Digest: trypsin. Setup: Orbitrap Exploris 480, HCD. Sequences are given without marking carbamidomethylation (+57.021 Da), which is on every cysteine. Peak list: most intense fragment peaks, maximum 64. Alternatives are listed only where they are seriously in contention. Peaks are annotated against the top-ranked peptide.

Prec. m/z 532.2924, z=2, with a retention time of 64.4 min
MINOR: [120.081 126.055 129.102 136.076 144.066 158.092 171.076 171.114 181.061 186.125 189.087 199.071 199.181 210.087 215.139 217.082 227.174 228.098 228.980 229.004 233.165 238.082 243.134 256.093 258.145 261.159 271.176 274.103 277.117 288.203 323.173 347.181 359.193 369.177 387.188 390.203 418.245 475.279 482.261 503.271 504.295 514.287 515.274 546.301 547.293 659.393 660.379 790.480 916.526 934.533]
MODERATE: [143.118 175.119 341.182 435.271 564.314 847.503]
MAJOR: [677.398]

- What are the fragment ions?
  imm F (120.081) | GI-CO internal (143.118) | y1-NH3 (158.092) | GI internal (171.114) | y1 (175.119) | a2 (189.087) | b2-H2O (199.071) | IL-CO internal (199.181) | LE-CO internal (215.139) | b2 (217.082) | IL internal (227.174) | FL-CO internal (233.165) | LE internal (243.134) | b3-H2O (256.093) | SGI internal (258.145) | FL internal (261.159) | y2-NH3 (271.176) | b3 (274.103) | EF internal (277.117) | y2 (288.203) | a4 (359.193) | b4-H2O (369.177) | b4 (387.188) | LEF internal (390.203) | y3-NH3 (418.245) | y3 (435.271) | b5-H2O (482.261) | y4-H2O (546.301) | y4-NH3 (547.293) | y4 (564.314) | y5-H2O (659.393) | y5 (677.398) | y6 (790.480) | y7 (847.503) | y8-H2O (916.526) | y8 (934.533)

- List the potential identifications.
  ESGILEFLR, probability 99%

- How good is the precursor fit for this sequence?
  Computed m/z 532.2928, giving -0.7 ppm error.